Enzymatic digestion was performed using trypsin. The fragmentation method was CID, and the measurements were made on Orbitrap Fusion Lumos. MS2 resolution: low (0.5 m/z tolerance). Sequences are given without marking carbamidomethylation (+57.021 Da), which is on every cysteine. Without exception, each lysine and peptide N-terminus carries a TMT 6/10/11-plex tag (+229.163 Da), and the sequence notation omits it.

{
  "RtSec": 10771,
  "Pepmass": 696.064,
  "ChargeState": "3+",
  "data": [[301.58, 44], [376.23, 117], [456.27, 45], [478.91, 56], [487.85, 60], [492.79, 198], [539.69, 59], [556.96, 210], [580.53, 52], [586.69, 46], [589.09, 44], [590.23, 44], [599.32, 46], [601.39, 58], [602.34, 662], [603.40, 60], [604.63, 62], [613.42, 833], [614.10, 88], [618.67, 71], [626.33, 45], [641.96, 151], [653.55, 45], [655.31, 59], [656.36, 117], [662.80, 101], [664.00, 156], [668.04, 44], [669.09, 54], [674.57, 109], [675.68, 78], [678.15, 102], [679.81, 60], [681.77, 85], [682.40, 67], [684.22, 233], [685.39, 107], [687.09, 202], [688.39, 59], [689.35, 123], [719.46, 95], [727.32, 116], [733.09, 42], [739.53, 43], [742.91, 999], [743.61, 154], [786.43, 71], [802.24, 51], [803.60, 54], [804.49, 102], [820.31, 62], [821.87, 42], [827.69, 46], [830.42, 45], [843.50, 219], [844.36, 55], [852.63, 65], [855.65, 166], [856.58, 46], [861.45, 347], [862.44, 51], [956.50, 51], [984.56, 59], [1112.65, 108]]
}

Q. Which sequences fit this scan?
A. ILSLAQEQIGDSPEK (very strong)

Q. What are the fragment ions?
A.
y_1: 376.23
y_3: 602.34
y_4: 689.35
y_5: 804.49
y_6: 861.45
y_7++: 487.85
b_2: 456.27
b_4: 656.36
b_5: 727.32
b_7: 984.56
b_7++: 492.79
b_8: 1112.65
b_8++: 556.96
b_9++: 613.42
b_10++: 641.96
b_12++: 742.91
y_5-H2O: 786.43
y_6-H2O: 843.50
b_6 or b_14++: 855.65
y_3 iso1: 603.40
y_6 iso1: 862.44

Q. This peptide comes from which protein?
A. Complement C4 (C4, P08649), residues 1080 to 1094 (not unique: other genes encoding it, 2).

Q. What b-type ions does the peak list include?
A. b2, b4, b5, b7, b8, b9, b10 and b12.

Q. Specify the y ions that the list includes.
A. y1, y3, y4, y5, y6 and y7.

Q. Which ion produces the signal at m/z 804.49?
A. You are looking at y_5 at m/z 804.49, which corresponds to the last 5 residues (DSPEK), charge 1+.